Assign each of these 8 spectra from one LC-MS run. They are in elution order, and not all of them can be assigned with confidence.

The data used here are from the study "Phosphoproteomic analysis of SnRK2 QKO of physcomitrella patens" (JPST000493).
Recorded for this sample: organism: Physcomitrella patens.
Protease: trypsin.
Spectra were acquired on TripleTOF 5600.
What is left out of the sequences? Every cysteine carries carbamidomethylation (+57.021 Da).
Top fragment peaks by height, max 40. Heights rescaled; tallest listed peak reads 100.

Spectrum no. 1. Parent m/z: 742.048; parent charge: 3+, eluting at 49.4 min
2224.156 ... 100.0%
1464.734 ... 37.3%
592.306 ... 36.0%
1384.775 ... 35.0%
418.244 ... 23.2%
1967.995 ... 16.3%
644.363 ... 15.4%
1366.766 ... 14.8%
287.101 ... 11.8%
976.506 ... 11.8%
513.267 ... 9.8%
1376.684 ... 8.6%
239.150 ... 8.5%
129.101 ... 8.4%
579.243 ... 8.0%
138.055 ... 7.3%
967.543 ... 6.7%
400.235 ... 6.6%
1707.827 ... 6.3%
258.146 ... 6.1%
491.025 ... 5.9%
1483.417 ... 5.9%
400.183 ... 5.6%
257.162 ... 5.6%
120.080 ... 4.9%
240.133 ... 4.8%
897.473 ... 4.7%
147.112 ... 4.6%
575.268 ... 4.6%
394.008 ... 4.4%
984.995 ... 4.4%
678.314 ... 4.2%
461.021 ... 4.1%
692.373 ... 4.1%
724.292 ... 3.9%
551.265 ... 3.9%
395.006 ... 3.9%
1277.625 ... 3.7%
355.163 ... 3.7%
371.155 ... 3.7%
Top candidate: KQPGTDAHVNSLGDLVPFSNK 0.60
Peak assignments:
2224.156 ... 100.0% [n/a]
1464.734 ... 37.3% [n/a]
592.306 ... 36.0% [y5]
1384.775 ... 35.0% [n/a]
418.244 ... 23.2% [n/a]
1967.995 ... 16.3% [y19]
644.363 ... 15.4% [n/a]
1366.766 ... 14.8% [n/a]
287.101 ... 11.8% [n/a]
976.506 ... 11.8% [y9]
513.267 ... 9.8% [n/a]
1376.684 ... 8.6% [n/a]
239.150 ... 8.5% [b2-18]
129.101 ... 8.4% [y1-18]
579.243 ... 8.0% [n/a]
138.055 ... 7.3% [n/a]
967.543 ... 6.7% [n/a]
400.235 ... 6.6% [n/a]
1707.827 ... 6.3% [n/a]
258.146 ... 6.1% [n/a]
491.025 ... 5.9% [n/a]
1483.417 ... 5.9% [n/a]
400.183 ... 5.6% [n/a]
257.162 ... 5.6% [b2]
120.080 ... 4.9% [b2-18^2]
240.133 ... 4.8% [b2-17]
897.473 ... 4.7% [n/a]
147.112 ... 4.6% [y1]
575.268 ... 4.6% [n/a]
394.008 ... 4.4% [n/a]
984.995 ... 4.4% [n/a]
678.314 ... 4.2% [n/a]
461.021 ... 4.1% [n/a]
692.373 ... 4.1% [n/a]
724.292 ... 3.9% [n/a]
551.265 ... 3.9% [n/a]
395.006 ... 3.9% [n/a]
1277.625 ... 3.7% [n/a]
355.163 ... 3.7% [n/a]
371.155 ... 3.7% [n/a]

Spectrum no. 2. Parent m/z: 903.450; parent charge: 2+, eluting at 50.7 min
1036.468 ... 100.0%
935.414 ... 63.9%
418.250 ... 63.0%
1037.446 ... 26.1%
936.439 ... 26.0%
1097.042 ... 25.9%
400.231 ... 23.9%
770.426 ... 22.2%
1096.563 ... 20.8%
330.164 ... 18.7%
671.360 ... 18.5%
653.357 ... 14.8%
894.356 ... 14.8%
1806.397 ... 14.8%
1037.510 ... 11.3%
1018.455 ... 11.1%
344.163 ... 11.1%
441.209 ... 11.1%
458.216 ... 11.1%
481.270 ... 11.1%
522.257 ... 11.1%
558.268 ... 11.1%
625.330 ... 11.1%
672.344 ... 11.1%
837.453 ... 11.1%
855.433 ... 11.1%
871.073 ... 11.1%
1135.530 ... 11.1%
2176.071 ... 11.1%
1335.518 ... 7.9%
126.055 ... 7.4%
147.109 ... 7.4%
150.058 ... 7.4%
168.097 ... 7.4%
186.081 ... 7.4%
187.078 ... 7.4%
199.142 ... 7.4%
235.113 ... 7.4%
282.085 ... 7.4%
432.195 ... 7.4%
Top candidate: VETLDLVTPASTPAS[+79.9663]PK 0.75; VETLDLVTPAST[+79.9663]PASPK 0.10
The site of the modification is ambiguous.
Peak assignments for the first candidate:
1036.468 ... 100.0% [y10]
935.414 ... 63.9% [y9]
418.250 ... 63.0% [n/a]
1037.446 ... 26.1% [n/a]
936.439 ... 26.0% [n/a]
1097.042 ... 25.9% [n/a]
400.231 ... 23.9% [n/a]
770.426 ... 22.2% [b7]
1096.563 ... 20.8% [n/a]
330.164 ... 18.7% [b3]
671.360 ... 18.5% [b6]
653.357 ... 14.8% [b6-18]
894.356 ... 14.8% [n/a]
1806.397 ... 14.8% [n/a]
1037.510 ... 11.3% [n/a]
1018.455 ... 11.1% [y10-18]
344.163 ... 11.1% [n/a]
441.209 ... 11.1% [n/a]
458.216 ... 11.1% [n/a]
481.270 ... 11.1% [y5-98]
522.257 ... 11.1% [n/a]
558.268 ... 11.1% [b5]
625.330 ... 11.1% [n/a]
672.344 ... 11.1% [n/a]
837.453 ... 11.1% [y9-98]
855.433 ... 11.1% [n/a]
871.073 ... 11.1% [n/a]
1135.530 ... 11.1% [y11]
2176.071 ... 11.1% [n/a]
1335.518 ... 7.9% [n/a]
126.055 ... 7.4% [n/a]
147.109 ... 7.4% [y1]
150.058 ... 7.4% [n/a]
168.097 ... 7.4% [n/a]
186.081 ... 7.4% [n/a]
187.078 ... 7.4% [n/a]
199.142 ... 7.4% [n/a]
235.113 ... 7.4% [n/a]
282.085 ... 7.4% [n/a]
432.195 ... 7.4% [n/a]

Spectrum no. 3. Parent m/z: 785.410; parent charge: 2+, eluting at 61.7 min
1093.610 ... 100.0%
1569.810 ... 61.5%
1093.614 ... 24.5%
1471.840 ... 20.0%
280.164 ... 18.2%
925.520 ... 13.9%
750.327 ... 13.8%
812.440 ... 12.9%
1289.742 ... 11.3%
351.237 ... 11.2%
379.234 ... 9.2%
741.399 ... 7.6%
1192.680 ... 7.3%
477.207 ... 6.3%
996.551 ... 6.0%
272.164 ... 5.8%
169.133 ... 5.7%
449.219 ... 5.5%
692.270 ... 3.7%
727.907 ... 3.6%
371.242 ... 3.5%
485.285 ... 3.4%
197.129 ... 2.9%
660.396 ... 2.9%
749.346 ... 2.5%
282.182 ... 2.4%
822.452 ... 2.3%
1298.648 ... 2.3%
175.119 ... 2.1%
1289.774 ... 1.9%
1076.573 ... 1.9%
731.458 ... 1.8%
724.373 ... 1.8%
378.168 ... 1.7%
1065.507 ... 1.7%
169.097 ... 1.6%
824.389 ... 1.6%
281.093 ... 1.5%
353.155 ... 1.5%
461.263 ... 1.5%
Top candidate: S[+79.9663]LPVPALAQQNVPR 0.99
Mods: phosphorylation on S1; Backbone bonds with an ion: 11 of 13; Order not fixed by the main ion series: S1-L2
Peak assignments:
1093.610 ... 100.0% [y10]
1569.810 ... 61.5% [parent]
1093.614 ... 24.5% [n/a]
1471.840 ... 20.0% [n/a]
280.164 ... 18.2% [b3-98]
925.520 ... 13.9% [y8]
750.327 ... 13.8% [n/a]
812.440 ... 12.9% [y7]
1289.742 ... 11.3% [y12]
351.237 ... 11.2% [n/a]
379.234 ... 9.2% [b4-98]
741.399 ... 7.6% [y6]
1192.680 ... 7.3% [y11]
477.207 ... 6.3% [b4]
996.551 ... 6.0% [y9]
272.164 ... 5.8% [n/a]
169.133 ... 5.7% [internal PV-28]
449.219 ... 5.5% [a4]
692.270 ... 3.7% [n/a]
727.907 ... 3.6% [n/a]
371.242 ... 3.5% [y3]
485.285 ... 3.4% [y4]
197.129 ... 2.9% [internal PV]
660.396 ... 2.9% [b7-98]
749.346 ... 2.5% [n/a]
282.182 ... 2.4% [internal PAL]
822.452 ... 2.3% [n/a]
1298.648 ... 2.3% [b12]
175.119 ... 2.1% [y1]
1289.774 ... 1.9% [n/a]
1076.573 ... 1.9% [y10-17]
731.458 ... 1.8% [b8-98]
724.373 ... 1.8% [y6-17]
378.168 ... 1.7% [n/a]
1065.507 ... 1.7% [n/a]
169.097 ... 1.6% [internal PA]
824.389 ... 1.6% [n/a]
281.093 ... 1.5% [b2]
353.155 ... 1.5% [n/a]
461.263 ... 1.5% [n/a]

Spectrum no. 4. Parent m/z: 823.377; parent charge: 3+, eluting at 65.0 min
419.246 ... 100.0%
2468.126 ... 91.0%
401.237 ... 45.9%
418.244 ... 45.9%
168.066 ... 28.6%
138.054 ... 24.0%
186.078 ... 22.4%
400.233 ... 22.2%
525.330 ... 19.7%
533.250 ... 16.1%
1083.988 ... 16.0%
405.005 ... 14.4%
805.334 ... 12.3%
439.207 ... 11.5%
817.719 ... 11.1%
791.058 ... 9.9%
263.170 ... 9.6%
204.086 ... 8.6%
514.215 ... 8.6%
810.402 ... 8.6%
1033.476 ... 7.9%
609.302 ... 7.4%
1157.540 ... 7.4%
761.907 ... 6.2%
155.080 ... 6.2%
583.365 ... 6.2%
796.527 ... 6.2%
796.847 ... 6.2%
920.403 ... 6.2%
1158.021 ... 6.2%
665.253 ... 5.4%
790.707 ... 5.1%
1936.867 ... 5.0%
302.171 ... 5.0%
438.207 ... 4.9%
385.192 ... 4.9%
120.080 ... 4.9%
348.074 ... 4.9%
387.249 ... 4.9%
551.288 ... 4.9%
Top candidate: GPFTETSEPVLEECLSS[+79.9663]PPRR 0.70; GPFTETSEPVLEECLS[+79.9663]SPPRR 0.10; GPFTETS[+79.9663]EPVLEECLSSPPRR 0.05
The site of the modification is ambiguous.
Peak assignments for the first candidate:
419.246 ... 100.0% [n/a]
2468.126 ... 91.0% [parent]
401.237 ... 45.9% [n/a]
418.244 ... 45.9% [n/a]
168.066 ... 28.6% [n/a]
138.054 ... 24.0% [n/a]
186.078 ... 22.4% [n/a]
400.233 ... 22.2% [n/a]
525.330 ... 19.7% [y4]
533.250 ... 16.1% [n/a]
1083.988 ... 16.0% [y18^2]
405.005 ... 14.4% [n/a]
805.334 ... 12.3% [n/a]
439.207 ... 11.5% [n/a]
817.719 ... 11.1% [parent-17^3]
791.058 ... 9.9% [n/a]
263.170 ... 9.6% [y4^2]
204.086 ... 8.6% [n/a]
514.215 ... 8.6% [n/a]
810.402 ... 8.6% [y13^2]
1033.476 ... 7.9% [y17^2]
609.302 ... 7.4% [n/a]
1157.540 ... 7.4% [y19^2]
761.907 ... 6.2% [n/a]
155.080 ... 6.2% [b2]
583.365 ... 6.2% [n/a]
796.527 ... 6.2% [n/a]
796.847 ... 6.2% [n/a]
920.403 ... 6.2% [n/a]
1158.021 ... 6.2% [n/a]
665.253 ... 5.4% [n/a]
790.707 ... 5.1% [parent-98^3]
1936.867 ... 5.0% [y16]
302.171 ... 5.0% [n/a]
438.207 ... 4.9% [y7-17^2]
385.192 ... 4.9% [b4-18]
120.080 ... 4.9% [imm. F]
348.074 ... 4.9% [n/a]
387.249 ... 4.9% [n/a]
551.288 ... 4.9% [n/a]

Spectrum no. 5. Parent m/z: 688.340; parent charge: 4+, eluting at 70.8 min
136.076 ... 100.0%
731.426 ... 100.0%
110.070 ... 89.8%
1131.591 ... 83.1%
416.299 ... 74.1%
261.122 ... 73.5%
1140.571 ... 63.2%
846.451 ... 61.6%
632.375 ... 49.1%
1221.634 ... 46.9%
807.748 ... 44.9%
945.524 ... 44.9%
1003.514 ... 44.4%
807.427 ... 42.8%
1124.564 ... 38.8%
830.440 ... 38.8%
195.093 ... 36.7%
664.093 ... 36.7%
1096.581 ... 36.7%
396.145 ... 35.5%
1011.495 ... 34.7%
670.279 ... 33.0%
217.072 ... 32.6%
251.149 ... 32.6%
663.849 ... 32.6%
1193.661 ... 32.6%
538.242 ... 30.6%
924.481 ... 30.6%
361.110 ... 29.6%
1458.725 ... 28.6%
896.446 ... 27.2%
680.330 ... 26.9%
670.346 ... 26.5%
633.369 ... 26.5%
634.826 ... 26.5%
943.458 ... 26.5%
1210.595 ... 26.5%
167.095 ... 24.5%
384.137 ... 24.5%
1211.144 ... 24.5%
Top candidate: YPSMPRYPLS[+79.9663]PLHGEVDVSEIRK 0.70; YPS[+79.9663]MPRYPLSPLHGEVDVSEIRK 0.10; YPSMPRY[+79.9663]PLSPLHGEVDVSEIRK 0.05
The site of the modification is ambiguous.
Peak assignments for the first candidate:
136.076 ... 100.0% [imm. Y]
731.426 ... 100.0% [y6]
110.070 ... 89.8% [imm. H]
1131.591 ... 83.1% [y10]
416.299 ... 74.1% [y3]
261.122 ... 73.5% [b2]
1140.571 ... 63.2% [n/a]
846.451 ... 61.6% [y7]
632.375 ... 49.1% [y5]
1221.634 ... 46.9% [n/a]
807.748 ... 44.9% [n/a]
945.524 ... 44.9% [y8]
1003.514 ... 44.4% [n/a]
807.427 ... 42.8% [n/a]
1124.564 ... 38.8% [n/a]
830.440 ... 38.8% [n/a]
195.093 ... 36.7% [n/a]
664.093 ... 36.7% [n/a]
1096.581 ... 36.7% [n/a]
396.145 ... 35.5% [n/a]
1011.495 ... 34.7% [n/a]
670.279 ... 33.0% [n/a]
217.072 ... 32.6% [n/a]
251.149 ... 32.6% [n/a]
663.849 ... 32.6% [parent-98^4]
1193.661 ... 32.6% [n/a]
538.242 ... 30.6% [n/a]
924.481 ... 30.6% [n/a]
361.110 ... 29.6% [n/a]
1458.725 ... 28.6% [n/a]
896.446 ... 27.2% [n/a]
680.330 ... 26.9% [n/a]
670.346 ... 26.5% [n/a]
633.369 ... 26.5% [n/a]
634.826 ... 26.5% [y11^2]
943.458 ... 26.5% [n/a]
1210.595 ... 26.5% [n/a]
167.095 ... 24.5% [n/a]
384.137 ... 24.5% [n/a]
1211.144 ... 24.5% [n/a]

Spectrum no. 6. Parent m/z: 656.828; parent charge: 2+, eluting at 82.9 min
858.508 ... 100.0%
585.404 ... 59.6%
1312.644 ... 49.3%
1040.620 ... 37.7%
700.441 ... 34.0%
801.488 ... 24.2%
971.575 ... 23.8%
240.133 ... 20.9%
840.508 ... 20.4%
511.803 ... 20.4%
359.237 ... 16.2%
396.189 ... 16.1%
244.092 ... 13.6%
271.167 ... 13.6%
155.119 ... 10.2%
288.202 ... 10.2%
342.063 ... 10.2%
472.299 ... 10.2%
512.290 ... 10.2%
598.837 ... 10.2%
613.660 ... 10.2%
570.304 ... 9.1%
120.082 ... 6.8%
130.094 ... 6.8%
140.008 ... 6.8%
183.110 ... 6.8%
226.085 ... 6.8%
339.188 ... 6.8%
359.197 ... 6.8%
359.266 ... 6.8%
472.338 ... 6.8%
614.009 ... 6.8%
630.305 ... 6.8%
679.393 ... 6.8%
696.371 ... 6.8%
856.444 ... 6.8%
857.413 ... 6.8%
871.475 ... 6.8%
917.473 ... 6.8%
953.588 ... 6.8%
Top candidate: S[+79.9663]SSLGTDLIALR 0.35; SSS[+79.9663]LGTDLIALR 0.30; SS[+79.9663]SLGTDLIALR 0.30
The site of the modification is ambiguous.
Peak assignments for the first candidate:
858.508 ... 100.0% [y8]
585.404 ... 59.6% [y5]
1312.644 ... 49.3% [parent]
1040.620 ... 37.7% [y10-18]
700.441 ... 34.0% [y6]
801.488 ... 24.2% [y7]
971.575 ... 23.8% [y9]
240.133 ... 20.9% [n/a]
840.508 ... 20.4% [y8-18]
511.803 ... 20.4% [n/a]
359.237 ... 16.2% [y3]
396.189 ... 16.1% [n/a]
244.092 ... 13.6% [b3-98]
271.167 ... 13.6% [n/a]
155.119 ... 10.2% [n/a]
288.202 ... 10.2% [y2]
342.063 ... 10.2% [b3]
472.299 ... 10.2% [n/a]
512.290 ... 10.2% [n/a]
598.837 ... 10.2% [n/a]
613.660 ... 10.2% [n/a]
570.304 ... 9.1% [n/a]
120.082 ... 6.8% [n/a]
130.094 ... 6.8% [n/a]
140.008 ... 6.8% [a1]
183.110 ... 6.8% [n/a]
226.085 ... 6.8% [n/a]
339.188 ... 6.8% [n/a]
359.197 ... 6.8% [n/a]
359.266 ... 6.8% [n/a]
472.338 ... 6.8% [n/a]
614.009 ... 6.8% [n/a]
630.305 ... 6.8% [n/a]
679.393 ... 6.8% [n/a]
696.371 ... 6.8% [n/a]
856.444 ... 6.8% [b9-98]
857.413 ... 6.8% [n/a]
871.475 ... 6.8% [n/a]
917.473 ... 6.8% [n/a]
953.588 ... 6.8% [y9-18]

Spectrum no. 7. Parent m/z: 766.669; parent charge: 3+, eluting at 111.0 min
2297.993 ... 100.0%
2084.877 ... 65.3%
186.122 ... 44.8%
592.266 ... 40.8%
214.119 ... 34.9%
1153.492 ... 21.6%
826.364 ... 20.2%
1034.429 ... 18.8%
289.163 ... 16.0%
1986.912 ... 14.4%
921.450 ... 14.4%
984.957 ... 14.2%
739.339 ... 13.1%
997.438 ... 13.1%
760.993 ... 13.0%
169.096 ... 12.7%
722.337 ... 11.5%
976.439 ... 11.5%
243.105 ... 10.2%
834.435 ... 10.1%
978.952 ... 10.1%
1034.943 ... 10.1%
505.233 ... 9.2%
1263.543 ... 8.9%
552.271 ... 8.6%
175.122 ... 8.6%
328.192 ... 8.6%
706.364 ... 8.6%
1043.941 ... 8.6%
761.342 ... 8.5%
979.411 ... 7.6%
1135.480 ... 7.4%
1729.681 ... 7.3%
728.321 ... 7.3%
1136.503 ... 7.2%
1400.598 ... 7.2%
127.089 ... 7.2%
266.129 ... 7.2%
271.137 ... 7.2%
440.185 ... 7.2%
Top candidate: NVGANIVNHQSS[+79.9663]GNSFSSENR 0.65; NVGANIVNHQS[+79.9663]SGNSFSSENR 0.35
The site of the modification is ambiguous.
Peak assignments for the first candidate:
2297.993 ... 100.0% [parent]
2084.877 ... 65.3% [y19]
186.122 ... 44.8% [a2]
592.266 ... 40.8% [y5]
214.119 ... 34.9% [b2]
1153.492 ... 21.6% [y11-98]
826.364 ... 20.2% [y7]
1034.429 ... 18.8% [y19-17^2]
289.163 ... 16.0% [y2]
1986.912 ... 14.4% [y19-98]
921.450 ... 14.4% [n/a]
984.957 ... 14.2% [n/a]
739.339 ... 13.1% [y6]
997.438 ... 13.1% [y9]
760.993 ... 13.0% [parent-17^3]
169.096 ... 12.7% [n/a]
722.337 ... 11.5% [n/a]
976.439 ... 11.5% [n/a]
243.105 ... 10.2% [n/a]
834.435 ... 10.1% [n/a]
978.952 ... 10.1% [n/a]
1034.943 ... 10.1% [n/a]
505.233 ... 9.2% [y4]
1263.543 ... 8.9% [n/a]
552.271 ... 8.6% [b6-17]
175.122 ... 8.6% [y1]
328.192 ... 8.6% [n/a]
706.364 ... 8.6% [n/a]
1043.941 ... 8.6% [n/a]
761.342 ... 8.5% [n/a]
979.411 ... 7.6% [y9-18]
1135.480 ... 7.4% [n/a]
1729.681 ... 7.3% [y15]
728.321 ... 7.3% [n/a]
1136.503 ... 7.2% [n/a]
1400.598 ... 7.2% [n/a]
127.089 ... 7.2% [n/a]
266.129 ... 7.2% [n/a]
271.137 ... 7.2% [b3]
440.185 ... 7.2% [n/a]

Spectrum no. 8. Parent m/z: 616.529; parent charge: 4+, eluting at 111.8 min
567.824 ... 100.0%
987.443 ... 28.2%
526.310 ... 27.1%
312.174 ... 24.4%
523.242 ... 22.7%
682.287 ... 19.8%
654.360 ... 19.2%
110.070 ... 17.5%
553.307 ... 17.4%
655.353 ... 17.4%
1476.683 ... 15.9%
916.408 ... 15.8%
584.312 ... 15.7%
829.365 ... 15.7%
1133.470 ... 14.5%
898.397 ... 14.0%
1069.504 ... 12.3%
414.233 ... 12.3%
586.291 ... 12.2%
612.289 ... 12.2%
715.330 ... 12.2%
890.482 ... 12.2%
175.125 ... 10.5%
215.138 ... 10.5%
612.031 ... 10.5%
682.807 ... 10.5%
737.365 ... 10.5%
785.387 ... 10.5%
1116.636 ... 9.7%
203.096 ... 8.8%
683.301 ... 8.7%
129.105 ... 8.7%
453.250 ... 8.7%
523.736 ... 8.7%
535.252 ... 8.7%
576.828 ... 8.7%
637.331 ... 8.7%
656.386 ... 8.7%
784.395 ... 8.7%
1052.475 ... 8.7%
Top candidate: KGDIGDENSALTESDM[+15.9949]EETLHR 0.99
Mods: oxidation on M16; Backbone bonds with an ion: 13 of 21; Order not fixed by the main ion series: K1-I4, G5-D6, T12-E13, D15-M16, T19-L20, H21-R22
Peak assignments:
567.824 ... 100.0% [n/a]
987.443 ... 28.2% [b10]
526.310 ... 27.1% [y4]
312.174 ... 24.4% [y2]
523.242 ... 22.7% [n/a]
682.287 ... 19.8% [y11^2]
654.360 ... 19.2% [n/a]
110.070 ... 17.5% [imm. H]
553.307 ... 17.4% [n/a]
655.353 ... 17.4% [y5]
1476.683 ... 15.9% [y12]
916.408 ... 15.8% [b9]
584.312 ... 15.7% [n/a]
829.365 ... 15.7% [b8]
1133.470 ... 14.5% [y9]
898.397 ... 14.0% [b9-18]
1069.504 ... 12.3% [n/a]
414.233 ... 12.3% [b4]
586.291 ... 12.2% [b6]
612.289 ... 12.2% [n/a]
715.330 ... 12.2% [b7]
890.482 ... 12.2% [n/a]
175.125 ... 10.5% [n/a]
215.138 ... 10.5% [internal LT]
612.031 ... 10.5% [parent-18^4]
682.807 ... 10.5% [n/a]
737.365 ... 10.5% [n/a]
785.387 ... 10.5% [n/a]
1116.636 ... 9.7% [n/a]
203.096 ... 8.8% [n/a]
683.301 ... 8.7% [n/a]
129.105 ... 8.7% [n/a]
453.250 ... 8.7% [b5-18]
523.736 ... 8.7% [y8^2]
535.252 ... 8.7% [n/a]
576.828 ... 8.7% [n/a]
637.331 ... 8.7% [y5-18]
656.386 ... 8.7% [n/a]
784.395 ... 8.7% [y6]
1052.475 ... 8.7% [n/a]